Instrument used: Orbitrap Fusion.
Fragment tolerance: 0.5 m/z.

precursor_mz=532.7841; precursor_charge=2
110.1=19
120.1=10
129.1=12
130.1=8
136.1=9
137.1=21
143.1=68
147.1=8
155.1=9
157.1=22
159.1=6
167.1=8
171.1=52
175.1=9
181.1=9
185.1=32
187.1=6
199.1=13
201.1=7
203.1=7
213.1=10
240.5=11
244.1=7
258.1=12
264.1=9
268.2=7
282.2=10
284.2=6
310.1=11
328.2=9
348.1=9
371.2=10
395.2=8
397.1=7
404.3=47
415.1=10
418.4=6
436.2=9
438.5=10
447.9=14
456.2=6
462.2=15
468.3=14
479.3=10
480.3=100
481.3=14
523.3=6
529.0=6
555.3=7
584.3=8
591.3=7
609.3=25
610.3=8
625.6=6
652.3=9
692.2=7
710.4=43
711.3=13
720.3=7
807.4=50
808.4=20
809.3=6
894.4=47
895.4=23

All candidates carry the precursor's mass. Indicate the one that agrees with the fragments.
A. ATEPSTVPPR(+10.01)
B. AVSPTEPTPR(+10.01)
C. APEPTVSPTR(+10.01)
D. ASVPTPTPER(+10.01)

AVSPTEPTPR(+10.01), choice B.

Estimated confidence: 99%
Assigned peaks:
143.1 a(2)
167.1 y(1)-18
171.1 b(2)
185.1 y(1)
258.1 b(3)
264.1 y(2)-18
282.2 y(2)
395.2 y(7)-18^2
404.3 y(7)^2
447.9 y(8)^2
456.2 b(5)
462.2 y(4)-18
480.3 y(4)
481.3 y(4) isotope
591.3 y(5)-18
609.3 y(5)
610.3 y(5) isotope
710.4 y(6)
711.3 y(6) isotope
807.4 y(7)
808.4 y(7) isotope
894.4 y(8)
895.4 y(8) isotope